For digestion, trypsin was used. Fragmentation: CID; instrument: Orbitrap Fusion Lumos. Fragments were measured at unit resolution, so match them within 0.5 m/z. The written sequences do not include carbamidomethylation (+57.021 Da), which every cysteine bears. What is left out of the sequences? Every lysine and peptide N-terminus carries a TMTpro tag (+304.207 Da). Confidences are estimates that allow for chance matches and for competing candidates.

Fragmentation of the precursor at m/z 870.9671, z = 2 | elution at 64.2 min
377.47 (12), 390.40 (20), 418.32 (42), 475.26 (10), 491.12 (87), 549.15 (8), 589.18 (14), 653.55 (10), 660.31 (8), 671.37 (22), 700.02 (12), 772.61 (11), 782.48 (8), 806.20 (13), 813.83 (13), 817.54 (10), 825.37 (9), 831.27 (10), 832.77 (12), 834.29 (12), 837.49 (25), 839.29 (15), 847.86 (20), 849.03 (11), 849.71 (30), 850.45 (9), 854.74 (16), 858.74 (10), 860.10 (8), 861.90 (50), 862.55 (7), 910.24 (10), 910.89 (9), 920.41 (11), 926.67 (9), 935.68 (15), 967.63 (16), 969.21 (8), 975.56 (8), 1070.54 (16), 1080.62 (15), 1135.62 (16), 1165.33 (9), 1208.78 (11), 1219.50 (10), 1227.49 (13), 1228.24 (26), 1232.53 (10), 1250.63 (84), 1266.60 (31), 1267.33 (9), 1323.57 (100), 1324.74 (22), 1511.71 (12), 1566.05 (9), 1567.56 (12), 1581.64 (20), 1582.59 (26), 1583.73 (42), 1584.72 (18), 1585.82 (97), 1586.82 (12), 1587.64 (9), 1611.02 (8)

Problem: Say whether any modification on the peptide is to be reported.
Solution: Modifications to report: none.

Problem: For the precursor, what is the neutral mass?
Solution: By the relation M = (m/z − 1.00728) × 2, M is 1739.920 Da.

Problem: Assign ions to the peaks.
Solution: y4 = 491.12; y7 = 806.20; y9 = 1070.54; y11 = 1266.60; y12 = 1323.57; b1 = 418.32; b2 = 475.26; b4 = 671.37; b8 = 1135.62; b9 = 1250.63; y5-NH3 = 589.18; a1 = 390.40; prec-H2O^2 = 861.90; y12 isotope = 1324.74

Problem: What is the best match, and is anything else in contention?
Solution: IGPVTYSIDGCVR
Confidence: near certain